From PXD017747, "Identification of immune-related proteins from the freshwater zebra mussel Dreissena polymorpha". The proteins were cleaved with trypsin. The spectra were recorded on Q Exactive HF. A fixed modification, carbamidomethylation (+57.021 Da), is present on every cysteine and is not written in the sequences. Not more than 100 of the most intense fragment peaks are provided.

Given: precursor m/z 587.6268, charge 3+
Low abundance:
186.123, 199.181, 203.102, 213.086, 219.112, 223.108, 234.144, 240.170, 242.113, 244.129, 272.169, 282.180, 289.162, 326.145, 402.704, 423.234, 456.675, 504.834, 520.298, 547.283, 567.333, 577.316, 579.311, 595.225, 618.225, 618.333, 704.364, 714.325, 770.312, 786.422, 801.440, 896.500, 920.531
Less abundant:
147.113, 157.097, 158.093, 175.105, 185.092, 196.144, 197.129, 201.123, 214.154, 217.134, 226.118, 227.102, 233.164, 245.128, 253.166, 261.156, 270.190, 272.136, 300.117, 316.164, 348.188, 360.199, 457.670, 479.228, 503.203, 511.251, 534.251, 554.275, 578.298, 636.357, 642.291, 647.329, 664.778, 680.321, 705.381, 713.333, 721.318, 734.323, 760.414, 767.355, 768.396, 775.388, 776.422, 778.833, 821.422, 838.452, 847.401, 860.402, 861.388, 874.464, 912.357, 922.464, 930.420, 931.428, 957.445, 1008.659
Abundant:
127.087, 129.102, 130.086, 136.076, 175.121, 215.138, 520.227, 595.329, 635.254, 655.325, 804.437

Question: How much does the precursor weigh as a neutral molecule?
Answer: 1759.859 Da, where the mass equals 3 times (m/z − 1.00728).

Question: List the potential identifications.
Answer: VQIHTGPAPFAMYSNK
Confidence: probable, 90%

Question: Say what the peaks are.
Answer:
* 129.102 = y1-18
* 136.076 = imm Y
* 130.086 = y1-17
* 804.437 = b8
* 147.113 = y1
* 713.333 = y6
* 348.188 = y3
* 860.402 = y7
* 642.291 = y5
* 511.251 = y4
* 957.445 = y8
* 226.118 = int(GPA)
* 316.164 = int(APF)
* 479.228 = y8^2
* 261.156 = y2
* 786.422 = b8-18
* 618.333 = b6-18
* 244.129 = y2-17